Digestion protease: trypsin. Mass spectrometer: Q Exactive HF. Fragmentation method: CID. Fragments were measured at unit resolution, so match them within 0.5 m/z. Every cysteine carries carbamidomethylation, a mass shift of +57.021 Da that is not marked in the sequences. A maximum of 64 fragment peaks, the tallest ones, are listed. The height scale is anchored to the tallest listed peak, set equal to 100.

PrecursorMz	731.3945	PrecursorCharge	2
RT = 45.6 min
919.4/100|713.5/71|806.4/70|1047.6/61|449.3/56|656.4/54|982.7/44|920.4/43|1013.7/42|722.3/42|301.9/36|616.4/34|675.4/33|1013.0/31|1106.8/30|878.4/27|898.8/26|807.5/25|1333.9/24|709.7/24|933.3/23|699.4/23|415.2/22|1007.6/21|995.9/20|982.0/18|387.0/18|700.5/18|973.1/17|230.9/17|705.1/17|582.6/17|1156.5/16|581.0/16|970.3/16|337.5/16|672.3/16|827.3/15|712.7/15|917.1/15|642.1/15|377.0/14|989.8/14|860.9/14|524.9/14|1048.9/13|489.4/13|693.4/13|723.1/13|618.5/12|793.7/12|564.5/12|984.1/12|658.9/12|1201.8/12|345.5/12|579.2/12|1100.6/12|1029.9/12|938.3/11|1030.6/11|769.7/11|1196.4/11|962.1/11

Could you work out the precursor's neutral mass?
1460.774 Da = 2 × (m/z − 1.00728).

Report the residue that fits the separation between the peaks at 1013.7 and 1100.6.
The gap is 86.9, which matches serine (S), residue mass 87.0.

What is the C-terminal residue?
Lysine, symbol K.

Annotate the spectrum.
449.3 is y(4)+; 693.4 is y(6)+ +ED; 806.4 is y(7)+ +I; 919.4 is y(8)+ +I; 1047.6 is y(9)+ +K; 581.0 is y(10)++ +I; 616.4 is y(11)++ +A; 301.9 is b(3)+ +TEA; 415.2 is b(4)+ +I; 656.4 is b(6)+ +KI; 1013.7 is b(9)+ +IED; 1100.6 is b(10)+ +S; 722.3 is p-H2O++; 807.5 is y(7)+ M+1; 920.4 is y(8)+ M+1

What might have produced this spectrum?
TEAIKIIEDSTNK
Confidence: 99%

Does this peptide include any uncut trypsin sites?
1: after K5.

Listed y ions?
y4, y6, y7, y8, y9, y10 and y11.